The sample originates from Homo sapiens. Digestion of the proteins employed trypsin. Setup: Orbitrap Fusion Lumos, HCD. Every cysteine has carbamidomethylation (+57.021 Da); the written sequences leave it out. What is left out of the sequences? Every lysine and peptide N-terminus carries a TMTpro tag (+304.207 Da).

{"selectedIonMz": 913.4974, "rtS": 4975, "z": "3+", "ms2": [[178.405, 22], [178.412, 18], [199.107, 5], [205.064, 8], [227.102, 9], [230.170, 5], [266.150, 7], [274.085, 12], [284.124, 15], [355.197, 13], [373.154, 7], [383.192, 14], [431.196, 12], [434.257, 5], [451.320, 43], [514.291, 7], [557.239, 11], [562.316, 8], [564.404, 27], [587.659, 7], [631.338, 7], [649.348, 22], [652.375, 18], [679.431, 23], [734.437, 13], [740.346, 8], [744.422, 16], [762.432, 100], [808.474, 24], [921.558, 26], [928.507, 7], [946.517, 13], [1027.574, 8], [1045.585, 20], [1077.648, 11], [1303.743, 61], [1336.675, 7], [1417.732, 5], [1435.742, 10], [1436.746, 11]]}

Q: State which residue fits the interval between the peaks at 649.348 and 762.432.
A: With a residue mass of 113.084, leucine or isoleucine (L/I) matches the gap of 113.084.

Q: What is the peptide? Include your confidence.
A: EQSLPSVM(+15.99)GSVPEGVLEDIK [near certain, 99%]

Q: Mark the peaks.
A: b(4) = 762.432, y(9) = 1303.743, y(1) = 451.320, y(2) = 564.404, y(5) = 921.558, y(4) = 808.474, y(3) = 679.431, b(3) = 649.348, b(7) = 1045.585, y(9)(2+) = 652.375, b(4)-H2O = 744.422, internal PEG = 284.124, internal VPEG = 383.192, b(6) = 946.517, a(4) = 734.437, internal PSVM(+15.99) = 431.196, y(7) = 1077.648, b(11) isotope = 1436.746, b(11) = 1435.742, internal PE = 227.102, b(7)-H2O = 1027.574, b(2) = 562.316, internal M(+15.99)G = 205.064, b(10) = 1336.675, b(6)-H2O = 928.507, b(3)-H2O = 631.338, b(1) = 434.257, internal PE-CO = 199.107, b(11)-H2O = 1417.732